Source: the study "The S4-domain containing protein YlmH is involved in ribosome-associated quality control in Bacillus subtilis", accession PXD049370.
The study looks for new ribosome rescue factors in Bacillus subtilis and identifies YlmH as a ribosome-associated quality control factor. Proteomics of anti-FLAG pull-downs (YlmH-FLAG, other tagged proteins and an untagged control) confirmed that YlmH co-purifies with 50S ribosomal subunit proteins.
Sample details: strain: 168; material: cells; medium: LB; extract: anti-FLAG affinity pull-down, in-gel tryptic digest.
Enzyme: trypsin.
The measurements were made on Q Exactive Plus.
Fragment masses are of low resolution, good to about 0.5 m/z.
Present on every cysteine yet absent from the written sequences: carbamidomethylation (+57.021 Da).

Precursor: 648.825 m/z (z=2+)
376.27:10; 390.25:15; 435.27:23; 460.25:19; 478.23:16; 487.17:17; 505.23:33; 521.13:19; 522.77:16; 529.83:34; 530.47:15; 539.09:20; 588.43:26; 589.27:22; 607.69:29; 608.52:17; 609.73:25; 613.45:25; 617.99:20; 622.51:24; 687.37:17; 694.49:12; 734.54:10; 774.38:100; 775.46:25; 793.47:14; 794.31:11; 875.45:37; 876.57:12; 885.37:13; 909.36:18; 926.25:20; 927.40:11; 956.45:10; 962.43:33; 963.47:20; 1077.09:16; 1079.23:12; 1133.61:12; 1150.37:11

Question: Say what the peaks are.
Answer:
y4	460.25
y5	588.43
y6	687.37
y7	774.38
y8	875.45
y9	962.43
b11	1150.37
y10-H2O^2+	529.83
b5-H2O	505.23
y7 isotope	775.46
y8 isotope	876.57
y9 isotope	963.47

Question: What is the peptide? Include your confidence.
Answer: GYNSTSVQEIAK, 99%

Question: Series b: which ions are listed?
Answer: b11.

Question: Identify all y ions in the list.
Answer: y4, y5, y6, y7, y8 and y9.

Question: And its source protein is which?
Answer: Uncharacterized HTH-type transcriptional regulator YuxN (yuxN, P40950), residues 20 to 31.